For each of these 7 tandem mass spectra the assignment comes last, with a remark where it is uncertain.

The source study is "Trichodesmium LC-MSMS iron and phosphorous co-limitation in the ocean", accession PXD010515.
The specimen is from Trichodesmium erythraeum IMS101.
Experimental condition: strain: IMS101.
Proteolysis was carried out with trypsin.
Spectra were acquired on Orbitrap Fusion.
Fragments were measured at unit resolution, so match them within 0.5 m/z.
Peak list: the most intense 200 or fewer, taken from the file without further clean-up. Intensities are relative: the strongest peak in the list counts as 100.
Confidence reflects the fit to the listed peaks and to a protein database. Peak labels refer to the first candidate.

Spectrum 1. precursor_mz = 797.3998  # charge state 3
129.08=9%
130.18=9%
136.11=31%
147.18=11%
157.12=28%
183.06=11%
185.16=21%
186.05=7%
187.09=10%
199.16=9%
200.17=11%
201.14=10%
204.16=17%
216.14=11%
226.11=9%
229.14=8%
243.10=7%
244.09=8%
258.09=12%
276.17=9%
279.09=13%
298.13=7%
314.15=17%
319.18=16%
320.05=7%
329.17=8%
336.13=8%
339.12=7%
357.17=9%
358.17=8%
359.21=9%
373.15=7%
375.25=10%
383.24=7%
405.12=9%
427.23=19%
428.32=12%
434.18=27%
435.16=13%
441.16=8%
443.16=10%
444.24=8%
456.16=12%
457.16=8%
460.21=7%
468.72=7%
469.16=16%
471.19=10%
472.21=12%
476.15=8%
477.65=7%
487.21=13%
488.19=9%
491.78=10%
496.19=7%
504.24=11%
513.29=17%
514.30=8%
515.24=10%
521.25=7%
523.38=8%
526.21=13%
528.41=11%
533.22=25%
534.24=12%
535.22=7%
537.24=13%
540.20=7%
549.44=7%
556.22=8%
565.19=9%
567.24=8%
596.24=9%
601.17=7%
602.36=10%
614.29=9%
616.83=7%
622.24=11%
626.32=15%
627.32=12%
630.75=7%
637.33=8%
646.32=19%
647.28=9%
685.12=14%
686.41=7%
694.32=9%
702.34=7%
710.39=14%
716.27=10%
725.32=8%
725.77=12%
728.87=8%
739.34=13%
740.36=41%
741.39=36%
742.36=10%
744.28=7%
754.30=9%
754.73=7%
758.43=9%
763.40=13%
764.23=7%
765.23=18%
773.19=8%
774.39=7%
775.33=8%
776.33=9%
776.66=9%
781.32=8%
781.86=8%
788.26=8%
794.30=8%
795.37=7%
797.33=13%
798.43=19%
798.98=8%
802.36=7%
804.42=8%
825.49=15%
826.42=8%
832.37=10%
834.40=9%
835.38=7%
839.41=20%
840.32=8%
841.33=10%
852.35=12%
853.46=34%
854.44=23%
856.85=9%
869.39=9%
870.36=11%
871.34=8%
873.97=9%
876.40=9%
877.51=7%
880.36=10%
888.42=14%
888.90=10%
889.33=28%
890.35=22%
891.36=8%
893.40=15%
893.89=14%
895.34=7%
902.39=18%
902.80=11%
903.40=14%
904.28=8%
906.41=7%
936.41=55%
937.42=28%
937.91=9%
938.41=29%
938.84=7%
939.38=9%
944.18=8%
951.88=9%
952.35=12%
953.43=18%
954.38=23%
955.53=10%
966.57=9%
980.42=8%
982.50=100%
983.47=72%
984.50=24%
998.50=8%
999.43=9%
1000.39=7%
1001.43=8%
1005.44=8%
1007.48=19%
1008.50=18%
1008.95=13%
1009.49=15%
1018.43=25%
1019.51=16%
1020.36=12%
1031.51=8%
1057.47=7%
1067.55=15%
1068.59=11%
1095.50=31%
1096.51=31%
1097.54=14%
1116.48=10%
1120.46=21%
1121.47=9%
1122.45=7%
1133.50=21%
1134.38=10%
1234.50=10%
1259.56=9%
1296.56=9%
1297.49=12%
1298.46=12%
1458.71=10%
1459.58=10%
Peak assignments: no assignments
Peptide call: none found

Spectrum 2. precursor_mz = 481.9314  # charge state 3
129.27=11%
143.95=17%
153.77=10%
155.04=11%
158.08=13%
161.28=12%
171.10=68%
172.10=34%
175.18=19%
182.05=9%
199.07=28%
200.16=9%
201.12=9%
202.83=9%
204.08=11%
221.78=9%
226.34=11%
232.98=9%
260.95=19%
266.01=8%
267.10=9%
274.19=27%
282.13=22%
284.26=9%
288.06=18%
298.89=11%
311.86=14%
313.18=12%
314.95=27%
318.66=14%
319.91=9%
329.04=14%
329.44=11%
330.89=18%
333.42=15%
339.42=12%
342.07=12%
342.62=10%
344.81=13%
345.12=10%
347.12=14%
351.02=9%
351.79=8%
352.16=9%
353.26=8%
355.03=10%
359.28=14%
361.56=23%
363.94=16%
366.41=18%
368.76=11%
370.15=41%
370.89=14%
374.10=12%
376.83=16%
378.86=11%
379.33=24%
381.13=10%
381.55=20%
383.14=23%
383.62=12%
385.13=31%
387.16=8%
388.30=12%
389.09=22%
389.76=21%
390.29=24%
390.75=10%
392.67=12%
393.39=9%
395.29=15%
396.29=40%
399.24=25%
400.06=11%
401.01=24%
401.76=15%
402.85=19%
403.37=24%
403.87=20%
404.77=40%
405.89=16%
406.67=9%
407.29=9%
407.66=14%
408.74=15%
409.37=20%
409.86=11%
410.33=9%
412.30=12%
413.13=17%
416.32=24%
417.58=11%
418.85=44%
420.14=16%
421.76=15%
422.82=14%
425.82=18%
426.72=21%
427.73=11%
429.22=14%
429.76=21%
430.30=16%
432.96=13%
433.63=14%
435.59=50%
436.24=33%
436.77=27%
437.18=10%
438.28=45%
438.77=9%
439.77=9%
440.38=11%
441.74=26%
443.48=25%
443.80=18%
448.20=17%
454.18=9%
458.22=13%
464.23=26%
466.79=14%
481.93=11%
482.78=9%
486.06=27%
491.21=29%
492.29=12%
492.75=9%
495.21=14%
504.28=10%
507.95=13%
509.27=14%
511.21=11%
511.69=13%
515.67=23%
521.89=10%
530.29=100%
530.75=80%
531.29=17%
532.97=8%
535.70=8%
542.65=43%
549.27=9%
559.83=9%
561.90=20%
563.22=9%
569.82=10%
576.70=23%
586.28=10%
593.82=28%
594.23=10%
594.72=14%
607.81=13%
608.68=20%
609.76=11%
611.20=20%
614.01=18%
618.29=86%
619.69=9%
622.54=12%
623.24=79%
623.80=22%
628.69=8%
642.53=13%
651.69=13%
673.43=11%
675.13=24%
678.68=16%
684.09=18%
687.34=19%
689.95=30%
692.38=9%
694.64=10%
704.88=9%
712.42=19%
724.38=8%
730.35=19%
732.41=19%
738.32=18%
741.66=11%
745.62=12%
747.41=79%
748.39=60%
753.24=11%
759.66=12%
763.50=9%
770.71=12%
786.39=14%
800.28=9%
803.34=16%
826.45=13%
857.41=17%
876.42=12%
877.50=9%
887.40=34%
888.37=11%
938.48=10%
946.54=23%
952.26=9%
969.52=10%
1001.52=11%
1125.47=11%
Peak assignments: no assignments
Peptide call: no peptide assigned

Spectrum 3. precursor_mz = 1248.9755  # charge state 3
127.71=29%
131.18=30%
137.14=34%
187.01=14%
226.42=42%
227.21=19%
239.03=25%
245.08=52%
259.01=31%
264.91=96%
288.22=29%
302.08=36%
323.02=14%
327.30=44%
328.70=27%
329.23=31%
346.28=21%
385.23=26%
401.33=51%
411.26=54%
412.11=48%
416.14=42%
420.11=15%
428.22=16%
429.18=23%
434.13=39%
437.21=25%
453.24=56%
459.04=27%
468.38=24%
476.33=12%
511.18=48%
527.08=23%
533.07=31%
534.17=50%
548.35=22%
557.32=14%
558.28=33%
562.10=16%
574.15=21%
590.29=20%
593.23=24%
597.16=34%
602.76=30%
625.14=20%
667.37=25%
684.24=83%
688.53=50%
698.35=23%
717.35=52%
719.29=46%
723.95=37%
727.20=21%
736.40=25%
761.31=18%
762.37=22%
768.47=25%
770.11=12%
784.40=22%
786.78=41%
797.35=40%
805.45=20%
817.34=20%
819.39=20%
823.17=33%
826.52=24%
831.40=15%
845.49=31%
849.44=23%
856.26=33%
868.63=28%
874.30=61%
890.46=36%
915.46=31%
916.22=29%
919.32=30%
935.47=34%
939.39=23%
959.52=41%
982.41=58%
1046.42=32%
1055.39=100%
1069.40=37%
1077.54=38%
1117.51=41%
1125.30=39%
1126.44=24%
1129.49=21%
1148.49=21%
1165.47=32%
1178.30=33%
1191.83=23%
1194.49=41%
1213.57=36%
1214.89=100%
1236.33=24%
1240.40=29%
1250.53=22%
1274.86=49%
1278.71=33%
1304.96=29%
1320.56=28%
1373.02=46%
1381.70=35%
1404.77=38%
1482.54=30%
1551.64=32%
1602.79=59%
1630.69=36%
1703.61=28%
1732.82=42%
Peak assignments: no assignments
Peptide call: no confident match

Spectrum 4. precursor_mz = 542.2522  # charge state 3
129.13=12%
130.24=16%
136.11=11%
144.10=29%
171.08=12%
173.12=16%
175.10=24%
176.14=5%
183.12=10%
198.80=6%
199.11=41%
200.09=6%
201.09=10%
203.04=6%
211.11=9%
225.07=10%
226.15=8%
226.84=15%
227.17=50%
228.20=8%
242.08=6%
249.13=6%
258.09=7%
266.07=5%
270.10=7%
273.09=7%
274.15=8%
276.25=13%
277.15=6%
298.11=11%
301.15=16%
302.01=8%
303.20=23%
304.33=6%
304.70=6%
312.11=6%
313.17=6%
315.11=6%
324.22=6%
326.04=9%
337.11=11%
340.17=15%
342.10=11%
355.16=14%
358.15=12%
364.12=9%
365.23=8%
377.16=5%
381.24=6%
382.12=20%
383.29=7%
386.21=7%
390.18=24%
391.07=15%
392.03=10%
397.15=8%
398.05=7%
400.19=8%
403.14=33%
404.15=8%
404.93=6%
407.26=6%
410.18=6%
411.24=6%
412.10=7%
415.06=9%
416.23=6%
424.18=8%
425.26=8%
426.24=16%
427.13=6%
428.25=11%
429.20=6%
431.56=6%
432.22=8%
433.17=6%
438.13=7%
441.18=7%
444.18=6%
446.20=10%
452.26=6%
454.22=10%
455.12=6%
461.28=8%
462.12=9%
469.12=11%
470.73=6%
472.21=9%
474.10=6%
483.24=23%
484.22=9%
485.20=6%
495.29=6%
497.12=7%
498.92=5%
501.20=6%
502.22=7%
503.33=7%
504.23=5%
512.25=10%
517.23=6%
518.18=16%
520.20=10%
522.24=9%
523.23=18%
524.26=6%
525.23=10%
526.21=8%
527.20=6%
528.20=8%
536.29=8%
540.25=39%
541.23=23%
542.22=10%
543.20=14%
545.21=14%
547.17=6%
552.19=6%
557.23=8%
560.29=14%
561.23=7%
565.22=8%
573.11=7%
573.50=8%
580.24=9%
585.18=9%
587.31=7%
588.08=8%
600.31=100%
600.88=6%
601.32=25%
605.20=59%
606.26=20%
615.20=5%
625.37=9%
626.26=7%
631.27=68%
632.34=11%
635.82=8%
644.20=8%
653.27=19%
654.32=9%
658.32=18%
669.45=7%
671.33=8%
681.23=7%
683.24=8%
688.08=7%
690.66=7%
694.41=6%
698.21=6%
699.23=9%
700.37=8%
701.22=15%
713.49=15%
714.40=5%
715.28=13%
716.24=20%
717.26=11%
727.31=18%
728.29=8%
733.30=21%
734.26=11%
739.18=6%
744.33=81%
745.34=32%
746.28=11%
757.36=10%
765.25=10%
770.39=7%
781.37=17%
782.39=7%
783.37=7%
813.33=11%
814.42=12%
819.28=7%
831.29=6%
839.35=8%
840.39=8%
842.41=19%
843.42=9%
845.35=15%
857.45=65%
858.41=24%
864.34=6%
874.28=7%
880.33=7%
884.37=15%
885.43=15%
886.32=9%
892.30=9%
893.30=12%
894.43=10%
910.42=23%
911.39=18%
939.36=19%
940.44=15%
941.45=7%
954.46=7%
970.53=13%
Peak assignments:
- 175.10: y(1)
- 403.14: y(3)
- 518.18: y(4)
- 605.20: y(5)
- 733.30: y(6)
- 880.33: y(7)
- 382.12: b(3)
- 545.21: b(4)
- 644.20: b(5)
- 892.30: b(7)
- 364.12: b(3)-H2O or b(6)-H2O^2+
- 136.11: imm. Y
- 383.29: b(3) iso1
- 404.15: y(3) iso1
- 606.26: y(5) iso1
- 734.26: y(6) iso1
Peptide call: M[Oxidation]PHYVTFQSDLDR
Posterior probability: 98%

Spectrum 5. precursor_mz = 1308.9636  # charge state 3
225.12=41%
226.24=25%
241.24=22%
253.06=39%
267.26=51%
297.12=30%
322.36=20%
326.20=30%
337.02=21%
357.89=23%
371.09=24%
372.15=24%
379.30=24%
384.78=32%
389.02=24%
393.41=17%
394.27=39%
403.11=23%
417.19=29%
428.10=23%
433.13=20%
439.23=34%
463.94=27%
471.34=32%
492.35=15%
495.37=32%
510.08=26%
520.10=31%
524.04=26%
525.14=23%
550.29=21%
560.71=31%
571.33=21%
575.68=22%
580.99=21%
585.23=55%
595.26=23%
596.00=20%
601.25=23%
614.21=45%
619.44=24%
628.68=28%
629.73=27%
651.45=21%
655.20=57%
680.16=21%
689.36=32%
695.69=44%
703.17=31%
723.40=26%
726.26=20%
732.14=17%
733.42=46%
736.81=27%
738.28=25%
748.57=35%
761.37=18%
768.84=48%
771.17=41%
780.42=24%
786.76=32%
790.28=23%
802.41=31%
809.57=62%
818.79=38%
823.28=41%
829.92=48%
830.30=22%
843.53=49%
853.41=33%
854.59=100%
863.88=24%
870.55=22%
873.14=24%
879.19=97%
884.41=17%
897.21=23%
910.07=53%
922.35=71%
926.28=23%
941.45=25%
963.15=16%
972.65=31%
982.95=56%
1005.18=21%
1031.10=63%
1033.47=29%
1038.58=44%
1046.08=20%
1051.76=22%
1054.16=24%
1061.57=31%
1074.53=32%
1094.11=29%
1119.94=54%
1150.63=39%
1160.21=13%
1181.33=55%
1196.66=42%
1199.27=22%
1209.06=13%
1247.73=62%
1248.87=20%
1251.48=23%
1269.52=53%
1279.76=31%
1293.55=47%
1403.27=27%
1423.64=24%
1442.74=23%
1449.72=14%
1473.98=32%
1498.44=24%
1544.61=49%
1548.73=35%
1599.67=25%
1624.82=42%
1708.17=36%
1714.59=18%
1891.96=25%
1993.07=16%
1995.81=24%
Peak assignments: no assignments
Peptide call: unknown

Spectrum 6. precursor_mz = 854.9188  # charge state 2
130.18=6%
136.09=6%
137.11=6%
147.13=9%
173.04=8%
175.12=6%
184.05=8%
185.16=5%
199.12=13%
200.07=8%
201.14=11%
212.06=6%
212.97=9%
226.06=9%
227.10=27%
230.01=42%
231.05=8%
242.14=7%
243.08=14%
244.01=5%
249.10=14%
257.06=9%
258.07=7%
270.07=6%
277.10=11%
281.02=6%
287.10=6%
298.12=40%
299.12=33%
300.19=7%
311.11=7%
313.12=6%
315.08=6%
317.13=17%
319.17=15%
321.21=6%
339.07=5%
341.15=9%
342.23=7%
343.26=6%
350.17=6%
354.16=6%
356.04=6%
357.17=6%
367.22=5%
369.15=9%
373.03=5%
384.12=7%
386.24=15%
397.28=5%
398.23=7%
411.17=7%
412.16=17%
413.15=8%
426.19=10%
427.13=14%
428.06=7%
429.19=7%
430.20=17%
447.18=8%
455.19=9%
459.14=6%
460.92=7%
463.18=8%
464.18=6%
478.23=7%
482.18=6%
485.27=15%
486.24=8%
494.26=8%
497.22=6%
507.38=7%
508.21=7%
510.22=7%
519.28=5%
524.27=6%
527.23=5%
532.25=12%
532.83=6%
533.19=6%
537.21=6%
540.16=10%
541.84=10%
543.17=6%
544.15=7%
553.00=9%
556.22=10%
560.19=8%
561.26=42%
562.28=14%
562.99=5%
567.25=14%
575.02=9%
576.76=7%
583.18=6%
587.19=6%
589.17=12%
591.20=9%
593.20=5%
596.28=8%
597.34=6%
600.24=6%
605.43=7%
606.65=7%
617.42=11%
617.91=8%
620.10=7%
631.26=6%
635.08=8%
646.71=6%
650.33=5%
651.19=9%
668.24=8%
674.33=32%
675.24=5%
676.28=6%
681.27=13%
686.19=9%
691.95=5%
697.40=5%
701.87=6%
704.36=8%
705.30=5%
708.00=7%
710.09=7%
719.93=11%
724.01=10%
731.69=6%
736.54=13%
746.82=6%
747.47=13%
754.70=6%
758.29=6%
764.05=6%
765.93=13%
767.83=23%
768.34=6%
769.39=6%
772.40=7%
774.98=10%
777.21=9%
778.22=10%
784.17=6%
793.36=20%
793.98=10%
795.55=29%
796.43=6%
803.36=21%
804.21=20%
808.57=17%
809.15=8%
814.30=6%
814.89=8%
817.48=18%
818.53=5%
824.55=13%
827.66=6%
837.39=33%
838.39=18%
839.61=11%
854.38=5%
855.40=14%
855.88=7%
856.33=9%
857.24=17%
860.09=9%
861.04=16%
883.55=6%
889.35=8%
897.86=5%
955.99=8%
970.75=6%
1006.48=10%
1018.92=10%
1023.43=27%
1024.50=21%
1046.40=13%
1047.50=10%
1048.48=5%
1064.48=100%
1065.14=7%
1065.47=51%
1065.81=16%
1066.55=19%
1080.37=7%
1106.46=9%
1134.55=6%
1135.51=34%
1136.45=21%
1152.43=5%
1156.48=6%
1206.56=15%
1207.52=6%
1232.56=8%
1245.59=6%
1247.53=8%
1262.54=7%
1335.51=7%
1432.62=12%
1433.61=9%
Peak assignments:
- 147.13: y(1)
- 319.17: y(3)
- 447.18: y(4)
- 561.26: y(5)
- 674.33: y(6)
- 837.39: y(7)
- 1023.43: y(8)
- 230.01: b(2)
- 317.13: b(3)
- 686.19: b(6)
- 1006.48: y(8)-NH3
- 1134.55: y(9)-NH3
- 212.06: b(2)-H2O
- 212.97: b(2)-NH3
- 412.16: b(4)-H2O
- 540.16: b(5)-H2O
- 668.24: b(6)-H2O
- 1245.59: b(10)-NH3
- 430.20: b(4) or y(4)-NH3
- 136.09: imm. Y
- 562.28: y(5) iso1
- 675.24: y(6) iso1
- 838.39: y(7) iso1
- 1024.50: y(8) iso1
Peptide call: NDSLQQWYINQATK
Posterior probability: 99%

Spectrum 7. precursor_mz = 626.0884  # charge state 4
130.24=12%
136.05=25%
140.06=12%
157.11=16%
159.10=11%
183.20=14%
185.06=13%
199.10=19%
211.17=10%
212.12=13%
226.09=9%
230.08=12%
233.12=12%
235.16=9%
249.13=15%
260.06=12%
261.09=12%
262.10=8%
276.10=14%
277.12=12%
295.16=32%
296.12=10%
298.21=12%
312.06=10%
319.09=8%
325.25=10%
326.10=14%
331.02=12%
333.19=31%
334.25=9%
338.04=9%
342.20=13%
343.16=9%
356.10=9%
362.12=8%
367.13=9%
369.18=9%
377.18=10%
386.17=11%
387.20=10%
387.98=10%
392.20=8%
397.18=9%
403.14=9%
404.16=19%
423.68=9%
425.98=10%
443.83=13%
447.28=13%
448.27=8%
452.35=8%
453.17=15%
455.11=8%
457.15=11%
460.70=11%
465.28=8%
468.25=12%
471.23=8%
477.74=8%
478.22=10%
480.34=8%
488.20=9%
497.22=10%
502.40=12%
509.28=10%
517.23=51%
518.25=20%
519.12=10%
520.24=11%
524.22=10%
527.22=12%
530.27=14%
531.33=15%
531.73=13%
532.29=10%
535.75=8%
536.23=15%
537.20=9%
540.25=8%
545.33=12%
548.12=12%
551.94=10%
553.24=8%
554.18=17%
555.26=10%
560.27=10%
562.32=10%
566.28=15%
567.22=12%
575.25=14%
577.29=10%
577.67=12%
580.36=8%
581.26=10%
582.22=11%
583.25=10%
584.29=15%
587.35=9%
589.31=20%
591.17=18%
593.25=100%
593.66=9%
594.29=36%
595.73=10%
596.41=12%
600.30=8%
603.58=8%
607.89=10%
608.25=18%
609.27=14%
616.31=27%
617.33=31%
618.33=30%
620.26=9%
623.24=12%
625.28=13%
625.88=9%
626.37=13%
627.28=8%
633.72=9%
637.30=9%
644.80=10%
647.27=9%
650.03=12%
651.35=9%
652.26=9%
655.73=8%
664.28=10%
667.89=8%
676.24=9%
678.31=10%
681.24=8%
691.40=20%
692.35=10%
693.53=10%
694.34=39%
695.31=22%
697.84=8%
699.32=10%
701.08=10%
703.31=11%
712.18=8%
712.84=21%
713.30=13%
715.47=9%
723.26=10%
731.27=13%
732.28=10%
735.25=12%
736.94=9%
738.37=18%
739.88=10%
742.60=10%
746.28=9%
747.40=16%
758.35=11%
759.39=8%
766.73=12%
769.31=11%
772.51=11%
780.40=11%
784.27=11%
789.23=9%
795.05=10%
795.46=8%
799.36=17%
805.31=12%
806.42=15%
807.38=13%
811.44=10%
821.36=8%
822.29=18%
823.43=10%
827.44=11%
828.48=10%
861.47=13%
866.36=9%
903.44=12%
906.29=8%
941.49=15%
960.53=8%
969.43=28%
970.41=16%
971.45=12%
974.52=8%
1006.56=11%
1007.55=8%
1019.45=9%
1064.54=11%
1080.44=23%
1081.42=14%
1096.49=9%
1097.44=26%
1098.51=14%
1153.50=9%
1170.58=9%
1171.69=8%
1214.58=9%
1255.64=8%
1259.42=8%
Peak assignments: no assignments
Peptide call: none found